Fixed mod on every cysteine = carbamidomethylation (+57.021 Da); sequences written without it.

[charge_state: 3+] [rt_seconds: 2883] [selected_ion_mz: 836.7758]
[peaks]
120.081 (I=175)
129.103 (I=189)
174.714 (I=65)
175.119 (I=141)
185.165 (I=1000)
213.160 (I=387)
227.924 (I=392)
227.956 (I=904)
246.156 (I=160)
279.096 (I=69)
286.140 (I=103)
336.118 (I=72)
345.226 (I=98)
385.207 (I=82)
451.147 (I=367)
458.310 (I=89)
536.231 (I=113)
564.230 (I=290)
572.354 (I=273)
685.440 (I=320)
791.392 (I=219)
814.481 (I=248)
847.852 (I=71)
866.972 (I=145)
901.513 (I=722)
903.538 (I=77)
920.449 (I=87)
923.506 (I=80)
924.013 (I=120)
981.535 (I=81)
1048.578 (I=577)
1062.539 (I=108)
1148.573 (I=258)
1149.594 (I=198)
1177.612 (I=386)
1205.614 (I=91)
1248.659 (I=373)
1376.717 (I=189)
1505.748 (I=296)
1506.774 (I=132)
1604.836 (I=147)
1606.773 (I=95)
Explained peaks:
  175.119 y1+ +R
  246.156 y2+ +A
  345.226 y3+ +V
  458.310 y4+ +L
  572.354 y5+ +N
  685.440 y6+ +L
  814.481 y7+ +E
  901.513 y8+ +S
  1048.578 y9+ +F
  1177.612 y10+ +E
  1248.659 y11+ +A
  1376.717 y12+ +Q
  1505.748 y13+ +E
  1604.836 y14+ +V
  866.972 y15++ +K
  923.506 y16++ +I
  1062.539 y18++ +YD
  1148.573 y20++ +GD
  213.160 b2+ +VL
  385.207 b4+ +GD
  185.165 a2+
  279.096 internal DY
  286.140 internal LGD
  336.118 internal GDY
  451.147 internal GDYD
  120.081 immonium F
  924.013 y16++ 13C
Top candidate: VLGDYDIKVEQAEFSELNLVAR (99%)
Elemental formula: C112H178N28O37
Theoretical neutral mass: 2507.2908 Da
Observed mass: 2507.306 Da
Residues the ladder does not order: V1-L2, G3-D4, Y5-D6

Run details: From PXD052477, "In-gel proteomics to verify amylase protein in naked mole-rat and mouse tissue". The study's record names Mus musculus and Heterocephalus glaber. Sample conditions: extract: in-gel tryptic digest. The proteins underwent trypsin digestion. Fragment spectra were generated by HCD and measured on Orbitrap Exploris 480.